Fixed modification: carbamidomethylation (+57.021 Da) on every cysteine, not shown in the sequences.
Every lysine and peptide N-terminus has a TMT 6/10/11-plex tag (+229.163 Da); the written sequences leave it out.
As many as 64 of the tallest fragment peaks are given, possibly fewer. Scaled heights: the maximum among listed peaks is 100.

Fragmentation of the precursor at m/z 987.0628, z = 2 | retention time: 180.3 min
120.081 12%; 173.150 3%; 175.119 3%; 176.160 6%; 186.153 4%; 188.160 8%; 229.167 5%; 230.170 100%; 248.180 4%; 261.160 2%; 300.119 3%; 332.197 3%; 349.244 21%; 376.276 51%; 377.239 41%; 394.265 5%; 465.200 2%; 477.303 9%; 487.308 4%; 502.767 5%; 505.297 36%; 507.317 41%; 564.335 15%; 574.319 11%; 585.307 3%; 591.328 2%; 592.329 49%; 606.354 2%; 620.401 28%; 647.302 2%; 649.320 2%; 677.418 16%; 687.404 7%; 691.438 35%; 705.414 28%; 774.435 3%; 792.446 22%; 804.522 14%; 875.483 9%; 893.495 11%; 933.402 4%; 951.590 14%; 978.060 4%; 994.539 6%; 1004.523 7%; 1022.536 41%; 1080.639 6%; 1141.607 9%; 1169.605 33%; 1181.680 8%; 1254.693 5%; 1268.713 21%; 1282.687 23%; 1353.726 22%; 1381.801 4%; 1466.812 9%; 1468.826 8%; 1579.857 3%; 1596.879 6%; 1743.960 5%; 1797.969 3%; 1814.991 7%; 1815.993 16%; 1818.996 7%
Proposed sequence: FQSISTEFLALMK
Confidence: almost certain, 99%
PTMs: only the fixed ones; Elemental formula: C86[13C]8H151N17[15N]2O24S; Precursor mass error: +0.1 ppm; Share of listed intensity explained: 88%; Precursor neutral mass: 1972.111 Da; Order taken from the database: none
Fragment ions:
230.170,cleaved tag
376.276,y1
592.329,b3
1022.536,b7
377.239,b1
507.317,y2
505.297,b2
691.438,y4
1169.605,b8
705.414,b4
620.401,y3
1282.687,b9
1353.726,b10
792.446,b5
1268.713,y9
349.244,a1
677.418,a4
564.335,a3
804.522,y5
951.590,y6
120.081,imm(F)
893.495,b6
574.319,b3-H2O
1466.812,b11
1141.607,a8
875.483,b6-H2O
477.303,a2
1181.680,y8
1468.826,y11
1004.523,b7-H2O
687.404,b4-H2O
994.539,a7
1080.639,y7
1596.879,y12
1254.693,a9
1381.801,y10
978.060,precursor-H2O++
774.435,b5-H2O
332.197,int. FLA
465.200,int. STEF
261.160,int. FL

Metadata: Origin (species): Homo sapiens. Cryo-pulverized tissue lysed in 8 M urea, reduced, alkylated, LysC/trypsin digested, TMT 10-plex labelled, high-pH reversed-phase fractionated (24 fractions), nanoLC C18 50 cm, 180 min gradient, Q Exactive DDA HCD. Conditions of this sample: material: lung tissue; clinical group: never-smoker lung adenocarcinoma without EGFR or ALK alteration; extract: tryptic peptides, high-pH reversed-phase fraction, global proteome; fraction: 24. Proteolytic enzyme: trypsin. The peptide ions were fragmented by HCD; the mass spectrometer was Q Exactive.